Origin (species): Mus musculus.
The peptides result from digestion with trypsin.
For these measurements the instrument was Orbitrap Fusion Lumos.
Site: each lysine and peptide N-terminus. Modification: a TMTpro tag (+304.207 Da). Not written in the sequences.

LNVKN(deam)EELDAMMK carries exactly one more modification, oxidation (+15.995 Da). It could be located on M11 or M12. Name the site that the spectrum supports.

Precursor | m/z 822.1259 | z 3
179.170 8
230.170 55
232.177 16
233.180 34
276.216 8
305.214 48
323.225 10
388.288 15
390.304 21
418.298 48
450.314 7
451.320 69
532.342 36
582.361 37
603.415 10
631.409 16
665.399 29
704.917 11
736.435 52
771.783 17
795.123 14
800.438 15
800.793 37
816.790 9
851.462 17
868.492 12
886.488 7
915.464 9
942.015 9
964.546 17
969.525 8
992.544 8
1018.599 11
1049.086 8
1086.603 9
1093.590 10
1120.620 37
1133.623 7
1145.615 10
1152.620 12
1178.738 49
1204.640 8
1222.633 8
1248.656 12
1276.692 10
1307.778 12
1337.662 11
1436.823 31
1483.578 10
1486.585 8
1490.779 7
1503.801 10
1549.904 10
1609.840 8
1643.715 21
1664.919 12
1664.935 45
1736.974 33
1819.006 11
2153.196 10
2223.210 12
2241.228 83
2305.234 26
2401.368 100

The peptide is LNVKN(deam)EELDAM(ox)MK; the site is M11. The assignment to M11 agrees with y2 at 582.361 and b11²⁺ at 942.015, while the assignment to M12 does not.

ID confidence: very high
Matched peaks:
305.214: tag ion
390.304: a1
418.298: b1
451.320: y1
532.342: b2
582.361: y2
603.415: a3
631.409: b3
665.399: y3-CH4SO
736.435: y4-CH4SO
800.438: y4
800.793: prec-CH4SO³⁺
851.462: y5-CH4SO
868.492: b10²⁺
915.464: y5
942.015: b11²⁺
964.546: y6-CH4SO
1093.590: y7-CH4SO
1178.738: b5
1222.633: y8-CH4SO
1307.778: b6
1337.662: y9-CH4SO
1436.823: b7
1549.904: b8
1664.935: b9
1819.006: b11-CH4SO